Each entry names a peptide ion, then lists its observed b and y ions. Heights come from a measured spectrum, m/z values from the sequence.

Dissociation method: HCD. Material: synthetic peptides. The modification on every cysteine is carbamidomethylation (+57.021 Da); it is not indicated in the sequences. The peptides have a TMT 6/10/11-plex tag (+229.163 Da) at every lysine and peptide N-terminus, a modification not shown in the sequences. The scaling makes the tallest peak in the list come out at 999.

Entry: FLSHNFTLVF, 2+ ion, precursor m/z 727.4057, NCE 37
    mz=166.086 | I=11 | annotation=y1
    mz=265.155 | I=23 | annotation=y2
    mz=377.239 | I=45 | annotation=b1
    mz=378.239 | I=11 | annotation=y3
    mz=414.732 | I=999 | annotation=b5++
    mz=488.266 | I=318 | annotation=b6++
    mz=490.323 | I=79 | annotation=b2
    mz=538.790 | I=170 | annotation=b7++
    mz=539.290 | I=57 | annotation=y9++
    mz=577.355 | I=284 | annotation=b3
    mz=595.332 | I=45 | annotation=b8++
    mz=714.414 | I=227 | annotation=b4
    mz=828.457 | I=91 | annotation=b5
    mz=975.525 | I=23 | annotation=b6
    mz=1076.573 | I=23 | annotation=b7

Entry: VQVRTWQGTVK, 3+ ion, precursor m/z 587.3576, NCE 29
    mz=329.239 | I=339 | annotation=b1
    mz=356.737 | I=356 | annotation=b4++
    mz=376.276 | I=762 | annotation=y1
    mz=381.240 | I=51 | annotation=y5++
    mz=407.261 | I=152 | annotation=b5++
    mz=457.297 | I=203 | annotation=b2
    mz=475.344 | I=271 | annotation=y2
    mz=500.301 | I=119 | annotation=b6++
    mz=556.366 | I=119 | annotation=b3
    mz=564.330 | I=339 | annotation=b7++
    mz=576.392 | I=169 | annotation=y3
    mz=592.841 | I=135 | annotation=b8++
    mz=602.854 | I=135 | annotation=y8++
    mz=633.413 | I=999 | annotation=y4
    mz=643.364 | I=220 | annotation=b9++
    mz=652.388 | I=203 | annotation=y9++
    mz=692.899 | I=203 | annotation=b10++
    mz=716.417 | I=643 | annotation=y10++
    mz=761.472 | I=237 | annotation=y5
    mz=947.551 | I=102 | annotation=y6
    mz=1048.599 | I=102 | annotation=y7

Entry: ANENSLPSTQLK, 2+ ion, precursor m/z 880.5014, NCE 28
    mz=301.207 | I=230 | annotation=b1
    mz=376.276 | I=500 | annotation=y1
    mz=415.250 | I=130 | annotation=b2
    mz=451.779 | I=20 | annotation=y6++
    mz=489.360 | I=210 | annotation=y2
    mz=544.293 | I=250 | annotation=b3
    mz=617.418 | I=110 | annotation=y3
    mz=658.336 | I=170 | annotation=b4
    mz=718.466 | I=70 | annotation=y4
    mz=745.368 | I=320 | annotation=b5
    mz=805.498 | I=50 | annotation=y5
    mz=858.452 | I=859 | annotation=b6
    mz=902.551 | I=999 | annotation=y6
    mz=955.505 | I=20 | annotation=b7
    mz=1015.635 | I=80 | annotation=y7
    mz=1042.537 | I=30 | annotation=b8
    mz=1102.667 | I=70 | annotation=y8
    mz=1143.584 | I=20 | annotation=b9
    mz=1216.710 | I=70 | annotation=y9
    mz=1271.643 | I=50 | annotation=b10
    mz=1345.752 | I=20 | annotation=y10
    mz=1384.727 | I=40 | annotation=b11
    mz=1459.795 | I=20 | annotation=y11

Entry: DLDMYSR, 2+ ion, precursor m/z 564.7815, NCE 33
    mz=175.119 | I=380 | annotation=y1
    mz=262.151 | I=40 | annotation=y2
    mz=345.197 | I=210 | annotation=b1
    mz=425.214 | I=30 | annotation=y3
    mz=458.281 | I=70 | annotation=b2
    mz=556.255 | I=979 | annotation=y4
    mz=573.308 | I=999 | annotation=b3
    mz=671.282 | I=50 | annotation=y5
    mz=704.349 | I=340 | annotation=b4
    mz=784.366 | I=170 | annotation=y6
    mz=867.412 | I=180 | annotation=b5
    mz=954.444 | I=100 | annotation=b6

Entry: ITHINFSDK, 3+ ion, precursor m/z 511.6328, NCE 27
    mz=291.184 | I=440 | annotation=b3++
    mz=343.254 | I=10 | annotation=b1
    mz=347.726 | I=240 | annotation=b4++
    mz=363.205 | I=30 | annotation=y4++
    mz=376.276 | I=170 | annotation=y1
    mz=404.748 | I=999 | annotation=b5++
    mz=420.227 | I=50 | annotation=y5++
    mz=444.302 | I=70 | annotation=b2
    mz=476.769 | I=50 | annotation=y6++
    mz=478.282 | I=290 | annotation=b6++
    mz=491.303 | I=260 | annotation=y2
    mz=521.798 | I=100 | annotation=b7++
    mz=578.335 | I=509 | annotation=y3
    mz=581.361 | I=609 | annotation=b3
    mz=694.445 | I=80 | annotation=b4
    mz=725.403 | I=270 | annotation=y4
    mz=808.488 | I=10 | annotation=b5
    mz=839.446 | I=270 | annotation=y5
    mz=952.530 | I=10 | annotation=y6